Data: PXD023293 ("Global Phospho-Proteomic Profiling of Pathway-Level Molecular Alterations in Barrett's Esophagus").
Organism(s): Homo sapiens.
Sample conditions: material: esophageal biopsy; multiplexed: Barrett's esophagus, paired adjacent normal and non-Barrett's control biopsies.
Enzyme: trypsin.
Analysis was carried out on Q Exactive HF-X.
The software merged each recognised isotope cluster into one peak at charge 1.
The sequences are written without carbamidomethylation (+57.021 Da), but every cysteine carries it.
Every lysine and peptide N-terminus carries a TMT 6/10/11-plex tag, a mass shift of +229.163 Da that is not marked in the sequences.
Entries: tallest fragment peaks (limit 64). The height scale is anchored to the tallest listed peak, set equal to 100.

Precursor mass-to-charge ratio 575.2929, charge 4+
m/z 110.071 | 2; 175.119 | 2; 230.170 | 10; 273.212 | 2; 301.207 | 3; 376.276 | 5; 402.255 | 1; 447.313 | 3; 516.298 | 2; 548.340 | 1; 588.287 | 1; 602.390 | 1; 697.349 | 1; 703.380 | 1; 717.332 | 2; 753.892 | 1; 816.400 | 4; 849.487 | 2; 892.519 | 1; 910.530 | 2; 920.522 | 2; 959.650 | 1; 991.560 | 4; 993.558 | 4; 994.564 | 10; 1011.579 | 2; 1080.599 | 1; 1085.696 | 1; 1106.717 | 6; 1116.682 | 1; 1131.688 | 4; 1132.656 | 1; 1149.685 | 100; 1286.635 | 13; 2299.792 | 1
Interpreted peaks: 110.071 (immonium H), 175.119 (y1), 230.170 (tag ion), 588.287 (y4), 717.332 (y5), 816.400 (y6), 892.519 (b7-H2O), 910.530 (b7), 993.558 (b8-H2O), 1011.579 (b8), 1286.635 (b10)
Possible identities:
* RPPSAATTCDPVVEEHFR	90%
PTMs: only the fixed ones | Formula: C96[13C]4H157N28[15N]O31S | Theoretical neutral mass: 2297.1426 Da | Error: -0.0 ppm | Backbone bonds with an ion: 7 of 17 | Protein match: Transcription cofactor vestigial-like protein 4 (VGLL4, Q14135) | Location: 197-214 | Observed mass: 2297.142 Da | Order taken from the database: R1-T7, C9-D10, P11-V12, E15-F17